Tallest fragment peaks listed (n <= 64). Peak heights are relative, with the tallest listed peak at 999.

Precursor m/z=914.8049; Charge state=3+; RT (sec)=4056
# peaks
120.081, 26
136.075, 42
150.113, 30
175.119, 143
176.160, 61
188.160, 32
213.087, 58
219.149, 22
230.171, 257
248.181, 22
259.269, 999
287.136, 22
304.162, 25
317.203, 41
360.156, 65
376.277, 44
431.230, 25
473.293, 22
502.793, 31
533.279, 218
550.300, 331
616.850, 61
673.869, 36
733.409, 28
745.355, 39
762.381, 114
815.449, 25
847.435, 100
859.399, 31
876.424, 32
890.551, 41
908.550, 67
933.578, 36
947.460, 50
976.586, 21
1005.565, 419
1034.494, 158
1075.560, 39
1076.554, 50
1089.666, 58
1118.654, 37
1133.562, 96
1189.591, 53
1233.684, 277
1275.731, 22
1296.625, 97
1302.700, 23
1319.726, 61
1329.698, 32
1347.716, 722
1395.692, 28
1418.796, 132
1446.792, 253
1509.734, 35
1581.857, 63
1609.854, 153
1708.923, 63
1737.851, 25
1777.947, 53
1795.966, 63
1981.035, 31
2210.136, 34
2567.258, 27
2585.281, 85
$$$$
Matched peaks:
y1 175.12
y2 304.16
y4 550.30
y6 762.38
y7 876.42
y8 947.46
y9 1034.49
y10 1133.56
y11 1296.63
y12 1395.69
y13 1509.73
y15 1737.85
y17 2210.14
b1 317.20
b3 533.28
b5 1005.57
b6 1118.65
b7 1233.68
b8 1347.72
b9 1446.79
b10 1609.85
b11 1708.92
b12 1795.97
b14 1981.04
y2-17 287.14
y6-17 745.36
y7-17 859.40
b8-18 1329.70
b12-18 1777.95
a8 1319.73
a9 1418.80
a10 1581.86
internal PD 213.09
internal PDF 360.16
internal DK(+229.16) 473.29
Imm-F 120.08
Imm-Y 136.08
tag ion 230.17
Candidates: {"(+229.16)-STDK(+229.16)N(+0.98)IDNVYVSANPDFVER": "near certain, 99%"}
Modified residues: a TMT 6/10/11-plex tag on the N-terminus, a TMT 6/10/11-plex tag on K4 and deamidation on N5
Calculated mass: 2741.3914 Da
Error: +0.5 ppm
Matched intensity: 68%
Backbone bonds with an ion: 15 of 19
Source protein: Probable spore germination lipoprotein YhcN (yhcN, P54598)
Location: 137-156
Organism: Bacillus subtilis
Order not shown by the fragments: T2-D3, K4-N5, P15-D16, F17-V18

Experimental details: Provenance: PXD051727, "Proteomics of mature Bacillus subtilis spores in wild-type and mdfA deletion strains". The material is from Bacillus subtilis PY79. The enzyme used for digestion was trypsin. The mass spectrometer used for acquisition was Orbitrap Fusion.